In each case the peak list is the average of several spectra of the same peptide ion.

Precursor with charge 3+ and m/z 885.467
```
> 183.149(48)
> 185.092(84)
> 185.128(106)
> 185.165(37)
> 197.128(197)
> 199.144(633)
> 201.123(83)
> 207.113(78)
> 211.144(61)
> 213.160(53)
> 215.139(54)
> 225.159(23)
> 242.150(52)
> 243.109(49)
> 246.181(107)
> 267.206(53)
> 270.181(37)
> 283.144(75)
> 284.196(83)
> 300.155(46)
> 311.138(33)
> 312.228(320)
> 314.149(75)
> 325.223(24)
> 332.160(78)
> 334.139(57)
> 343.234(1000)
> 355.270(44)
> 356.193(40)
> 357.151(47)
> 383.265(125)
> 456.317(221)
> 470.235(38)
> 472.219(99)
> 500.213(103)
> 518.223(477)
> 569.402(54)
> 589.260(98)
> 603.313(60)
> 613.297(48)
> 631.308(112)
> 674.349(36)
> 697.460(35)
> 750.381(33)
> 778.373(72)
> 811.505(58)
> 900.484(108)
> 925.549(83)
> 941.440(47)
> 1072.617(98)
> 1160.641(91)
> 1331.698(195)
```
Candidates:
1) VVIAPSFADIFYGN[Deamidated]SFNNQLLPVK [firm, 98%]
Calculated mass: 2653.3792 Da
Bond coverage: 14 of 23
Species: Escherichia coli
Stretches of unproven order: P5-D9, I10-F11, G13-S15, V23-K24
Peak labels: y3 at 343.23, b2 at 199.14, int. PSFAD at 518.22, b3 at 312.23, y4 at 456.32, int. PV at 197.13, y12 at 1331.70, b4 at 383.27, int. PSFADI at 631.31, b9 at 900.48, y2 at 246.18, int. IA at 185.13, y9 at 1072.62, b11 at 1160.64, int. PS at 185.09, y8 at 925.55, int. VIA at 284.20, int. PSF at 332.16, int. PSF-H2O at 314.15, int. FY-CO at 283.14, int. LP at 211.14, y7 at 811.51, int. FAD at 334.14, y5 at 569.40, int. VI at 213.16, int. QL at 242.15, int. NQ at 243.11, int. LP-CO at 183.15, int. NNQ at 357.15, int. ADI at 300.16, a4 at 355.27, int. NQL at 356.19, int. NNQL at 470.24, int. VI-CO at 185.17, y6 at 697.46, int. FY at 311.14, y3-H2O at 325.22

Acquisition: Derived from Escherichia coli. Spectra were acquired by HCD fragmentation.